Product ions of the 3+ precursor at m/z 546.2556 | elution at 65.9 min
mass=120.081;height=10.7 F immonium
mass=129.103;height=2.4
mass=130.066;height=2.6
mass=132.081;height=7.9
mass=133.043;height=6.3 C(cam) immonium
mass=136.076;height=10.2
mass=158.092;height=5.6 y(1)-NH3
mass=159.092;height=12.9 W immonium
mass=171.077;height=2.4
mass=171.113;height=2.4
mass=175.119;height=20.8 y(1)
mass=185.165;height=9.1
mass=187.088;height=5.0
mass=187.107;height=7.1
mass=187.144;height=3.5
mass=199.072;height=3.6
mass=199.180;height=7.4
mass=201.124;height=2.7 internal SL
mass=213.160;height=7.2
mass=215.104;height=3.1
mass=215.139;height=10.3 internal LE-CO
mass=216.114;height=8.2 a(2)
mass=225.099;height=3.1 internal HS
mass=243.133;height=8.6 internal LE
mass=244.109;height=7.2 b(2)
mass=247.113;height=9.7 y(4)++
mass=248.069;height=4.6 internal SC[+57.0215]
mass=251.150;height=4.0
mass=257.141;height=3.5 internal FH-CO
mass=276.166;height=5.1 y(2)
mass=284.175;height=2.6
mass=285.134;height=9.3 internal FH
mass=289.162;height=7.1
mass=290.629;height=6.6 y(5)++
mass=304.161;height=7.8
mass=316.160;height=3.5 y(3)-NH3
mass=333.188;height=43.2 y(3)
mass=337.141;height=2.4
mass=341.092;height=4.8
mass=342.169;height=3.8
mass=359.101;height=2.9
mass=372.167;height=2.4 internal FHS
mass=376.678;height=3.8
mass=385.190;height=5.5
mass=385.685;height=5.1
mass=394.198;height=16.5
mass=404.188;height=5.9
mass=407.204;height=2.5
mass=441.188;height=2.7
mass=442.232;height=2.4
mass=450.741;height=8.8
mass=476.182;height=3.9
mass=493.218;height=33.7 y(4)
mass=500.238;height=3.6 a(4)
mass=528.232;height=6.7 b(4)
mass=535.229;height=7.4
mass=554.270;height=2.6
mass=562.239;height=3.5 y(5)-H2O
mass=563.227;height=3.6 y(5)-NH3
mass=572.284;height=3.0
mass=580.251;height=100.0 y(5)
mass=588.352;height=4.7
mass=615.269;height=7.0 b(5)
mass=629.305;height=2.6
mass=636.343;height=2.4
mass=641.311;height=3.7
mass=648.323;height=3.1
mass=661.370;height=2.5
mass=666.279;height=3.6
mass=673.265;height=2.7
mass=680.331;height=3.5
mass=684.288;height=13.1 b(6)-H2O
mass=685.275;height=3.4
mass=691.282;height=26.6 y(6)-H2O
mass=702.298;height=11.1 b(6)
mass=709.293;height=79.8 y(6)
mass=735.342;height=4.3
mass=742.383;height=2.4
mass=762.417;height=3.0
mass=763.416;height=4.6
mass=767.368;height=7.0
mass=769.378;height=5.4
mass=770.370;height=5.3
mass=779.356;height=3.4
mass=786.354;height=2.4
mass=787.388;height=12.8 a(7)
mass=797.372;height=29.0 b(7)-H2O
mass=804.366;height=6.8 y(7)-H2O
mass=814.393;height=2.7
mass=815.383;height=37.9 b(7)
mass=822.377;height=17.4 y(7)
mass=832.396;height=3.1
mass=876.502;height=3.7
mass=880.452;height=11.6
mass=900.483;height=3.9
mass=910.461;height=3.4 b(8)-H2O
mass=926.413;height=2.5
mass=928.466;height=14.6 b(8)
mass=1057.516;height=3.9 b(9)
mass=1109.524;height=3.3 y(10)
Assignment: GWFHSSLLESC[+57.0215]GTR (99%)
Mods: carbamidomethylation on C11
Elemental formula: C71H105N21O22S
Theoretical neutral mass: 1635.7464 Da
Error: -0.9 ppm
Cleavages seen: 11 of 13
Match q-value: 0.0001
Neutral mass: 1635.745 Da
Residues whose order the peaks leave open: G1-W2, F3-H4

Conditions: Biological source: Methylocystis hydrogenophila. Sample conditions: strain: SC2; material: cells. The sample was digested using trypsin. Measurements were performed with Q Exactive as the instrument.